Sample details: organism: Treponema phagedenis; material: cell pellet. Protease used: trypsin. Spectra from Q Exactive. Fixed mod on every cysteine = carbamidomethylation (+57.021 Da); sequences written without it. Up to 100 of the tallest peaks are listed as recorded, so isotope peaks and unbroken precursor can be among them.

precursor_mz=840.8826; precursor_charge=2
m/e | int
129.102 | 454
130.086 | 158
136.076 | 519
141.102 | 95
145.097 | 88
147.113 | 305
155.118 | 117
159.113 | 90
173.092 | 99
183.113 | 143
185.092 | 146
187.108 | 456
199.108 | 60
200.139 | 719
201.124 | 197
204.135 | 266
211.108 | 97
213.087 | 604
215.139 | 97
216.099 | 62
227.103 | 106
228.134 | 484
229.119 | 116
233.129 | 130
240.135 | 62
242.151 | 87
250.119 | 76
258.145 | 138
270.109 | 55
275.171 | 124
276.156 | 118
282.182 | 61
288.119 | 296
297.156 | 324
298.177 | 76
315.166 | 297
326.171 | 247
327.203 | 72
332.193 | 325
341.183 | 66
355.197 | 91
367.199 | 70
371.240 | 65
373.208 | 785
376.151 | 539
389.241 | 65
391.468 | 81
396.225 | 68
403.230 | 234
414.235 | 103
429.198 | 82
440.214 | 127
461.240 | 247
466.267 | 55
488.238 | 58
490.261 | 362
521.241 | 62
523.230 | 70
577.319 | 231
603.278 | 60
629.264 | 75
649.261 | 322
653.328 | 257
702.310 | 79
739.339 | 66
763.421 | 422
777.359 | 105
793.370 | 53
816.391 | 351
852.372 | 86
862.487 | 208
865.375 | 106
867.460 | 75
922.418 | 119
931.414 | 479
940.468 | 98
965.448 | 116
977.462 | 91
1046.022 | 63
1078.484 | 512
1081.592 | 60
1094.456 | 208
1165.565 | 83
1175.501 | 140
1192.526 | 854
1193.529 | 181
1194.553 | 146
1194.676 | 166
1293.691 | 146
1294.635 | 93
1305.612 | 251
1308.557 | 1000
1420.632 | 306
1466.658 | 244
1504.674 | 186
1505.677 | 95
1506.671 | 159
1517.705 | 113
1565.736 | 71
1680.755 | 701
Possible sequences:
1. YPDINFDYYSAGAGK [99%]
Chemical formula: C78H105N17O25; Monoisotopic mass: 1679.7468 Da; Share of listed intensity explained: 44%; Cleavages seen: 13 of 14; Protein match: ABC transporter substrate-binding protein (FUT82_16130, A0A0B7GUW2); Position in protein: 55-69; Measured neutral mass: 1679.751 Da
Interpreted peaks:
129.102: y1-H2O
130.086: y1-NH3
136.076: immonium Y
147.113: y1
187.108: y2-NH3
204.135: y2
216.099: int. SAG
233.129: a2
258.145: y3-NH3
275.171: y3
315.166: y4-NH3
326.171: int. PDI
332.193: y4
376.151: b3
403.230: y5
440.214: int. PDIN
490.261: y6
603.278: b5
653.328: y7
702.310: y13-NH3++
816.391: y8
865.375: b7
931.414: y9
1078.484: y10
1175.501: y11-NH3
1192.526: y11
1193.529: y11 isotope
1305.612: y12
1420.632: y13
1680.755: precursor
Looks chimeric with: NISVQVIDDDKGCTLVSVSTLEK, 3+, precursor 840.77. Ions: b2 228.134, y2 276.156, y3 389.241, b4 414.235, y5 577.319, y7 763.421, y8 862.487